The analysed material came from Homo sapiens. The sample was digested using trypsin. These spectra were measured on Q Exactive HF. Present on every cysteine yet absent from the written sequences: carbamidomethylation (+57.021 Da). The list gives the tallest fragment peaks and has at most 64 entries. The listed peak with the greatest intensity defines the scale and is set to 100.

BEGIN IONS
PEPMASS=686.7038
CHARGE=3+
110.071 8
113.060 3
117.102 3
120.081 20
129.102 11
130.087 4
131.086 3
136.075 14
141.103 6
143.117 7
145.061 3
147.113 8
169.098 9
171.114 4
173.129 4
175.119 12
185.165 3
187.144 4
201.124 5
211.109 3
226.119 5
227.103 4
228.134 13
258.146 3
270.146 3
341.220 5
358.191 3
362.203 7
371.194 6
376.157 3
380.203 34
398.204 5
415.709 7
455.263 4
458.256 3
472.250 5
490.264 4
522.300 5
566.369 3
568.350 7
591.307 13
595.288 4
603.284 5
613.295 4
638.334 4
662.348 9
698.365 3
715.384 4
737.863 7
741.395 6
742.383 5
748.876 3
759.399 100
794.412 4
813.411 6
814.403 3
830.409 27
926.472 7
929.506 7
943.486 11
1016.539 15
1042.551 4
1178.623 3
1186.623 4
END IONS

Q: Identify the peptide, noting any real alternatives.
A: VQLNLM[Oxidation]DLVSGIPATQSQK
Assignment confidence: 0.99

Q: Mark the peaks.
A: 759.40 = y7, 380.20 = y7++, 830.41 = b7, 1016.54 = y10, 591.31 = y5, 228.13 = b2, 129.10 = y1-H2O, 943.49 = b8, 662.35 = y6, 169.10 = internal PA, 147.11 = y1, 362.20 = y3, 143.12 = internal GI-CO, 568.35 = b5, 929.51 = y9, 926.47 = b8-NH3, 741.40 = y7-H2O, 141.10 = internal PA-CO, 371.19 = y7-H2O++, 398.20 = internal PATQ, 472.25 = y4-H2O, 742.38 = y7-NH3, 341.22 = b3, 455.26 = b4, 1042.55 = b9, 171.11 = internal GI, 130.09 = y1-NH3, 613.30 = internal PATQSQ, 715.38 = b6, 490.26 = y4, 1186.62 = b11, 376.16 = internal LM[Oxidation]D, 145.06 = internal SG, 211.11 = b2-NH3, 258.15 = y2-NH3, 270.15 = internal PAT, 698.37 = b6-NH3